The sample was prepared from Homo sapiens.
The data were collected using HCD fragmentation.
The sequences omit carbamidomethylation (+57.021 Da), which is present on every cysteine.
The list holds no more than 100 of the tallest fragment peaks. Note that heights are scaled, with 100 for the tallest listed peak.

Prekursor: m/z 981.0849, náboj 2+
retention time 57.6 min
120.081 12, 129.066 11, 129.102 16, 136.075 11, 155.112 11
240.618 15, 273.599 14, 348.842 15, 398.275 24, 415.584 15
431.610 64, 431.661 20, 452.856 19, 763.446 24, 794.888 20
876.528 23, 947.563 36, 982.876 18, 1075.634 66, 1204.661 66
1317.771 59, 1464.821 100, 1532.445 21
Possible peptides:
- KGVLVFLEQALIQYALR: high
Modifications: none; Theoretical neutral mass: 1960.1510 Da; Mass error: +2.2 ppm; Intensity explained: 53%; Species: Homo sapiens; Residues whose order the peaks leave open: K1-L4, F6-L7, I12-R17
Ion assignments: 763.446 = y6 | 876.528 = y7 +L | 947.563 = y8 +A | 1075.634 = y9 +Q | 1204.661 = y10 +E | 1464.821 = y12 +FL | 398.275 = b4 | 120.081 = imm(F) | 136.075 = imm(Y)